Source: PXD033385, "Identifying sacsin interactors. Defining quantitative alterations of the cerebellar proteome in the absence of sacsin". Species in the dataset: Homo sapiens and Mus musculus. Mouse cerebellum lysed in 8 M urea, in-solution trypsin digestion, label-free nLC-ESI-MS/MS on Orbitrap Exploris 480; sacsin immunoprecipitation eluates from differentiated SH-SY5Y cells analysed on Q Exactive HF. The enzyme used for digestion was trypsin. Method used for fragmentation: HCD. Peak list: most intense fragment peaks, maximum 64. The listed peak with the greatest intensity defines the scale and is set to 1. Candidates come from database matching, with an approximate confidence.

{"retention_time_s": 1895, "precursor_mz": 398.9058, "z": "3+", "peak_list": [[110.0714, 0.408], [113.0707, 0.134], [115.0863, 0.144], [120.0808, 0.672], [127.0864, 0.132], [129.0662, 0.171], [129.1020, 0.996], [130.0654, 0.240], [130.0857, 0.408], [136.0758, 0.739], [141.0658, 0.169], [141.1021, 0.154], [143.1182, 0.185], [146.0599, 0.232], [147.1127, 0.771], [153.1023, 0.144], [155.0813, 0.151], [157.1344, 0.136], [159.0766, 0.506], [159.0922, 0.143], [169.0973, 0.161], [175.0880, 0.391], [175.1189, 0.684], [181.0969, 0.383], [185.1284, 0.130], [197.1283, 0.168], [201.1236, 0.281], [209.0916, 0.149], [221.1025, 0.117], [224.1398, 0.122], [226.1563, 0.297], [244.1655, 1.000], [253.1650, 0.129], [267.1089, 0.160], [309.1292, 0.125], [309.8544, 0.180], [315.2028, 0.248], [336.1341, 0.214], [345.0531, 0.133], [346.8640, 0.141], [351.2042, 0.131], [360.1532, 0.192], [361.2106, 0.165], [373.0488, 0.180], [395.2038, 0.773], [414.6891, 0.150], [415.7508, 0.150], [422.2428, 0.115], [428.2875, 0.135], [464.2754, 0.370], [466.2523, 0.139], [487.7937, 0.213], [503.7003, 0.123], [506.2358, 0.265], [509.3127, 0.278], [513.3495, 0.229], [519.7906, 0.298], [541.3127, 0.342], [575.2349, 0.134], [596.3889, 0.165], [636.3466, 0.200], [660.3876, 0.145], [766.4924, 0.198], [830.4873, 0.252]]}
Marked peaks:
129.1020 → y1-H2O
130.0857 → y1-NH3
147.1127 → y1
157.1344 → a2
185.1284 → b2
226.1563 → y2-H2O
244.1655 → y2
309.8544 → y8 3+
351.2042 → int. T[Dehydrated]PGL
361.2106 → y10 3+
415.7508 → y7 2+
422.2428 → b5
464.2754 → y8 2+
509.3127 → y10-CH4SO 2+
513.3495 → y4
541.3127 → y10 2+
596.3889 → y5-CH4SO
660.3876 → y5
766.4924 → y7-CH4SO
830.4873 → y7
Possible identities:
  LAT[Dehydrated]PGLM[Oxidation]IRPK (prob. 0.90)
PTMs: dehydration on T3 and oxidation on M7 | Precursor error: +0.1 ppm | Share of listed intensity explained: 38% | Backbone bonds with an ion: 9 of 10 | Observed mass: 1193.696 Da